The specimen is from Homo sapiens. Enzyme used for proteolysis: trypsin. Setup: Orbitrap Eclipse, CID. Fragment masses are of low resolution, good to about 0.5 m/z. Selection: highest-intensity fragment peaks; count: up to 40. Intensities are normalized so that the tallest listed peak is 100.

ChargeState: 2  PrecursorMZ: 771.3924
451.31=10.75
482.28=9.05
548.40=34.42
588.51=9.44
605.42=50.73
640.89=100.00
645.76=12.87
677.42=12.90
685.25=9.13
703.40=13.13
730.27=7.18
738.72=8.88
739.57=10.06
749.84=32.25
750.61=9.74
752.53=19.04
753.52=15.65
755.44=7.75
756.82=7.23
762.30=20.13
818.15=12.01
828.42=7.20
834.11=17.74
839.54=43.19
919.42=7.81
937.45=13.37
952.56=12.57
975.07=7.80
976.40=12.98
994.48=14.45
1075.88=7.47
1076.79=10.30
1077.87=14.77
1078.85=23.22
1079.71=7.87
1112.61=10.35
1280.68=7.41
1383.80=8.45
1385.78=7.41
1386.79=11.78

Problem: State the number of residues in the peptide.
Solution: The peptide is 11 residues long.

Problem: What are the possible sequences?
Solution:
  C(cam)TPAC(cam)ISFGPK(tmtpro) | almost certain

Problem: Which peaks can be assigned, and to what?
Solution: y1 +K(tmtpro) (451.31), y2 +P (548.40), y3 +G (605.42), y4 +F (752.53), y5 +S (839.54), y6 +I (952.56), y7 +C(cam) (1112.61), y9 +PA (1280.68), y9++ (640.89), b6 (703.40), b8 +SF (937.45), b9 +G (994.48), b6-H2O (685.25), b8-H2O (919.42), b9-H2O (976.40)

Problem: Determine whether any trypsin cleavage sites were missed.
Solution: None present.